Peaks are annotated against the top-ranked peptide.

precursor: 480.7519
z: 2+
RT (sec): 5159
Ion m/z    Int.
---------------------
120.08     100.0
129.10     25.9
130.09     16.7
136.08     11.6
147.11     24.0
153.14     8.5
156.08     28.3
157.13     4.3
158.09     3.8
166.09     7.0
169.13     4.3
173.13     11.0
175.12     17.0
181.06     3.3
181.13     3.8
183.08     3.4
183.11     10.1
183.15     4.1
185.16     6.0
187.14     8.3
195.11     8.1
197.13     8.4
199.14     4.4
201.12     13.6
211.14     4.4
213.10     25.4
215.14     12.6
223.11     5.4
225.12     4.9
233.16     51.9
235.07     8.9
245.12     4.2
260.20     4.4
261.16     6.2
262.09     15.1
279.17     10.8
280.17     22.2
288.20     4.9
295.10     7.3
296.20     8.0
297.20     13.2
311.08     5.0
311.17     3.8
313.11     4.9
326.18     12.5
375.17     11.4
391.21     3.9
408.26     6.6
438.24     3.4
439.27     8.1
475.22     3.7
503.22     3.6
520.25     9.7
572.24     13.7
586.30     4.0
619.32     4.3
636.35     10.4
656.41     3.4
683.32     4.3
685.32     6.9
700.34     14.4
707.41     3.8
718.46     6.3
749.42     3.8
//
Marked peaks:
- y1, 156.08
- y2, 213.10
- y3, 326.18
- y4, 439.27
- y5, 586.30
- y6, 700.34
- b2, 261.16
- y6-CH4SO, 636.35
- y6-NH3, 683.32
- y7-CH4SO, 749.42
- a2, 233.16
- internal INM(+15.99), 375.17
- imm F, 120.08
Best match: FINM(+15.99)LLGH
Reliability: confident, 99%
PTMs: oxidation on M4
Theoretical neutral mass: 959.4899 Da
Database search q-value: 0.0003
Species: Homo sapiens
Observed mass: 959.489 Da
Cleavage: one end was not made by the enzyme

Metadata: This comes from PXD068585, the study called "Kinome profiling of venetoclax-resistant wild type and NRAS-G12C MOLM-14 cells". The biological material was derived from Homo sapiens. Proteins were subjected to digestion with trypsin. MS/MS on Q Exactive HF, fragmentation by HCD.